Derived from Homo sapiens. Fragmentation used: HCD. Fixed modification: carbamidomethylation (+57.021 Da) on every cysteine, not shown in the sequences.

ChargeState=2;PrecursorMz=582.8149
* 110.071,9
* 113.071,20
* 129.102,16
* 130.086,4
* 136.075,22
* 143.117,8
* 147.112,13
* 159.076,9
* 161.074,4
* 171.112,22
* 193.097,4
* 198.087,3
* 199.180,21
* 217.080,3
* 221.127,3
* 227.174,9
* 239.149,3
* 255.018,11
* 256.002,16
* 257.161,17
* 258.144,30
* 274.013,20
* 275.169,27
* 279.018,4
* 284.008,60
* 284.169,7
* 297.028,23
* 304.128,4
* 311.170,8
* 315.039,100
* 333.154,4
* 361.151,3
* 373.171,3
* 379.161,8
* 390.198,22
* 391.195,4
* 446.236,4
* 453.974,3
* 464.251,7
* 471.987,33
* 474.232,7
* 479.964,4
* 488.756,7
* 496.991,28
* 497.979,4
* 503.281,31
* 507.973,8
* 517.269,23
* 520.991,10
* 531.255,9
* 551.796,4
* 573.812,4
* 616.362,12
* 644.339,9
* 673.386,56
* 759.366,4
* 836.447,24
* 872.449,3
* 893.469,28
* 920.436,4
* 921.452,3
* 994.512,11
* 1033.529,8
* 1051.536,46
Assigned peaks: 129.102 is y1-H2O, 130.086 is y1-NH3, 136.075 is immonium Y, 143.117 is a2, 147.112 is y1, 159.076 is internal GT, 171.112 is b2, 199.180 is internal IL-CO, 227.174 is internal IL, 257.161 is y2-H2O, 258.144 is y2-NH3, 275.169 is y2, 311.170 is b4-H2O, 373.171 is y3-NH3, 379.161 is internal GTGY, 390.198 is y3, 391.195 is internal GYGI, 474.232 is b5-H2O, 488.756 is y9-H2O²⁺, 503.281 is y4, 517.269 is y10-H2O²⁺, 531.255 is b6-H2O, 573.812 is p-H2O²⁺, 616.362 is y5, 644.339 is b7-H2O, 673.386 is y6, 836.447 is y7, 872.449 is b9-H2O, 893.469 is y8, 994.512 is y9, 1033.529 is y10-H2O, 1051.536 is y10
Ranked matches:
1. IGTGYGILDQK, very strong
Molecular formula: C52H85N13O17; Calculated mass: 1163.6186 Da; Mass error: -2.9 ppm; Share of listed intensity explained: 55%; Bonds covered: 10 of 10; From protein: Protein canopy homolog 3 (CNPY3, Q9BT09); Location: 73-83; Organism: Homo sapiens; Neutral mass: 1163.615 Da; Order not shown by the fragments: none